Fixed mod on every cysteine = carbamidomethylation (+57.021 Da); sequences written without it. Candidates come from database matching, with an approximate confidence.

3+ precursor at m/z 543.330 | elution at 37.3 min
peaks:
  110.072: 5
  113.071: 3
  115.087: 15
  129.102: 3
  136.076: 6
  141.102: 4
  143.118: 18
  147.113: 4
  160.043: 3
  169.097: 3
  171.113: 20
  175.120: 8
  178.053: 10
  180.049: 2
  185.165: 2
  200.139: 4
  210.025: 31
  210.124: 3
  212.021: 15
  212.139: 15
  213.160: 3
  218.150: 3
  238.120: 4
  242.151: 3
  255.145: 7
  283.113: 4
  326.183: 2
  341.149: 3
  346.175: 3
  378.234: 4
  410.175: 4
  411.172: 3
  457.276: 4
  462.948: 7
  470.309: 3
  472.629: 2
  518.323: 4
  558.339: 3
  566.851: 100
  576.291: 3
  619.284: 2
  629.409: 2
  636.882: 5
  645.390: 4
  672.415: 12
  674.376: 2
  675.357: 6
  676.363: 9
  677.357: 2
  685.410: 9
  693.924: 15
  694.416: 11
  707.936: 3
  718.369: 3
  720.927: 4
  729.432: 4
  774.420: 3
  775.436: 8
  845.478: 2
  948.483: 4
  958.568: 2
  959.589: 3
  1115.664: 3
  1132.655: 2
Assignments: 141.102: internal AP-CO, 143.118: a2, 169.097: internal AP, 171.113: b2, 175.120: y1, 242.151: b3, 255.145: internal PR(cit), 326.183: internal APR(cit), 462.948: y13+++, 470.309: y4, 518.323: y10++, 558.339: y11-NH3++, 566.851: y11++, 636.882: y12-NH3++, 645.390: y12++, 685.410: y13-NH3++, 693.924: y13++, 720.927: y14-NH3++, 729.432: y14++, 774.420: b9-H2O, 1115.664: y11-NH3
Assignment: AVAPR(cit)PAAGPLRPVVR [low, 40%]; anything else [low, 60%]

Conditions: The proteins had been digested by trypsin. MS/MS on Q Exactive, fragmentation by HCD.